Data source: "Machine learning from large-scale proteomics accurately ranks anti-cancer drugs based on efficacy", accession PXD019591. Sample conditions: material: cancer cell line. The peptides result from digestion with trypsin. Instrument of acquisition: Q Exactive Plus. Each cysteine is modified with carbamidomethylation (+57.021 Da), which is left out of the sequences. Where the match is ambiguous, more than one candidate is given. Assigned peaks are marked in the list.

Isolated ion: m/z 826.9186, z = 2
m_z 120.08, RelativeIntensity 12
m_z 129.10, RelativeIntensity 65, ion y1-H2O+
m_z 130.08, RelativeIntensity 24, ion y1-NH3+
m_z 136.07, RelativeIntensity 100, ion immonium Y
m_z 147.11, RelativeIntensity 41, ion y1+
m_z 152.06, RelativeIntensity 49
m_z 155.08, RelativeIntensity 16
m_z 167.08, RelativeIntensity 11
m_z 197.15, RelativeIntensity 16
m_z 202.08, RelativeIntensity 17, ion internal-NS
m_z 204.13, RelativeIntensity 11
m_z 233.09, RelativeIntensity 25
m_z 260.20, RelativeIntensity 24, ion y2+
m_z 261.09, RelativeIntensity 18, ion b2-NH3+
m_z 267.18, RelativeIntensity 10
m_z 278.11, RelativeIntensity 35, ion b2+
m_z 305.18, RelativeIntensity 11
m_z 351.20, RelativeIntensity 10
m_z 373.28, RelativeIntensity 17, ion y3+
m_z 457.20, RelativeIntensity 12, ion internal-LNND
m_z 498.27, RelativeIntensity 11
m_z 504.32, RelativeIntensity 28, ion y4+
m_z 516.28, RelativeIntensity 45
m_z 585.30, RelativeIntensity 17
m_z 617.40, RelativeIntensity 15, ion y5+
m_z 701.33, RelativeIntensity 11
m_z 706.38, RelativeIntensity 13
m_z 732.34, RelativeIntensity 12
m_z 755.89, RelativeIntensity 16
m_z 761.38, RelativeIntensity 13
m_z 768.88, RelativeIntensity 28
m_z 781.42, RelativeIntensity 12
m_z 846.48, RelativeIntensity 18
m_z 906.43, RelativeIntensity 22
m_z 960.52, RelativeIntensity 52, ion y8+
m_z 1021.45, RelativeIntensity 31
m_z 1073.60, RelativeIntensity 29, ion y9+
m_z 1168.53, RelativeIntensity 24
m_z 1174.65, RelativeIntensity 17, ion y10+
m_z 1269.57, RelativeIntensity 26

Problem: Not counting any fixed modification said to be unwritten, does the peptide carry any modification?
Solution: Negative.

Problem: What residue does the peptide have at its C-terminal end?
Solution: Lysine, i.e. K.

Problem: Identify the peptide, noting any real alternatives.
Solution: YNSNTLNNDIMLIK [99%]